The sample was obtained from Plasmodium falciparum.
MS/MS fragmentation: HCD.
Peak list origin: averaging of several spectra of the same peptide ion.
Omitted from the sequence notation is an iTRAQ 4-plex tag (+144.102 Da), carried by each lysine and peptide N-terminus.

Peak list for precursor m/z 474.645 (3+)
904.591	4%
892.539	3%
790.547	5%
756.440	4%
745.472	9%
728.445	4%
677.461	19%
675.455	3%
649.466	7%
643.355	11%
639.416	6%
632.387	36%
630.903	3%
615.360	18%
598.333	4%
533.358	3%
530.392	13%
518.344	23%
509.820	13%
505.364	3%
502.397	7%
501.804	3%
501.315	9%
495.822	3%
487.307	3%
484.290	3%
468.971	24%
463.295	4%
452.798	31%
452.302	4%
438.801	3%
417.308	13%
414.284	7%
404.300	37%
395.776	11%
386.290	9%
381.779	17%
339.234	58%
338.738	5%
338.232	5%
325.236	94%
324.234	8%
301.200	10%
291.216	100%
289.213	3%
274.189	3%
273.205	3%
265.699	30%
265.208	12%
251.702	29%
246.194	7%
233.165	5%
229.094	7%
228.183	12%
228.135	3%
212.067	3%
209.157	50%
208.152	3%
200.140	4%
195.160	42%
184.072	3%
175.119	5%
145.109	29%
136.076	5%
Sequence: KIFINNIK (99%)
Mods: only the fixed ones; Cleavages seen: 7 of 7; From protein: Merozoite surface protein 1 (MSP1, Q8I0U8); Protein positions: 471-478
Identified fragments:
y1 +K	291.216
y2 +I	404.300
y3 +N	518.344
y4 +N	632.387
y5 +I	745.472
y6 +F	892.539
b1 +K	417.308
b1²⁺	209.157
b2 +I	530.392
b2²⁺	265.699
b3 +F	677.461
b3²⁺	339.234
b4 +I	790.547
b4²⁺	395.776
b5 +N	904.591
b5²⁺	452.798
b6²⁺ +N	509.820
y1-H2O	273.205
y1-NH3	274.189
y2-H2O	386.290
y3-NH3	501.315
y4-NH3	615.360
y5-NH3	728.445
a2	502.397
a3	649.466
parent-NH3³⁺	468.971
int(IN-CO)	200.140
int(IN)	228.135
int(NN)	229.094
cleaved tag	145.109